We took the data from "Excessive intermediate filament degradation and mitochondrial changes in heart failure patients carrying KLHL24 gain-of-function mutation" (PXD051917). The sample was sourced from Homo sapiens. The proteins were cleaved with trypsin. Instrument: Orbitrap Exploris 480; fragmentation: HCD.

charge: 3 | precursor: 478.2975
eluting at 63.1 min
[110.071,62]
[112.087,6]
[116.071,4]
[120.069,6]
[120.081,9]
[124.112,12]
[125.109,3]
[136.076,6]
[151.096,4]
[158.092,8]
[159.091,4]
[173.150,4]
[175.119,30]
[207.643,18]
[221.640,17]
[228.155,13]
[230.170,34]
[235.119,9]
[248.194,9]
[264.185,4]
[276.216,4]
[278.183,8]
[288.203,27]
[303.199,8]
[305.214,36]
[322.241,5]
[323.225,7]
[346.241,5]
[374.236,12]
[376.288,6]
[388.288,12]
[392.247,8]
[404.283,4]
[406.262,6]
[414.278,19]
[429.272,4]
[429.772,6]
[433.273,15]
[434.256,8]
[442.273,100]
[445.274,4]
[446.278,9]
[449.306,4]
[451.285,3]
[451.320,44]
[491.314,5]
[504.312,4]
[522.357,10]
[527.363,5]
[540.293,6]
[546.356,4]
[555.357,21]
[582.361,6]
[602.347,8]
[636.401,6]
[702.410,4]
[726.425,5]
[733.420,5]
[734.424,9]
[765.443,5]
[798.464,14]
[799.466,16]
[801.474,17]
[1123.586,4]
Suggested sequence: [TMTpro]-HIIENAK[TMTpro] (0.90); or [TMTpro]-HLLENAK[TMTpro] (0.10)
Modifications: a TMTpro tag on the N-terminus and a TMTpro tag on K7 | Chemical formula: C52[13C]14H111N13[15N]4O17 | Calculated mass: 1431.8695 Da | Precursor error: +0.8 ppm | Bonds covered: 6 of 6 | Observed mass: 1431.871 Da | Order not shown by the fragments: none
Interpreted peaks (top candidate):
ion	m/z
b1	442.27
H immonium	110.07
y1	451.32
whole tag	305.21
b2	555.36
a1	414.28
b1^2	221.64
y2	522.36
b2^2	278.18
y3	636.40
y4	765.44
a2	527.36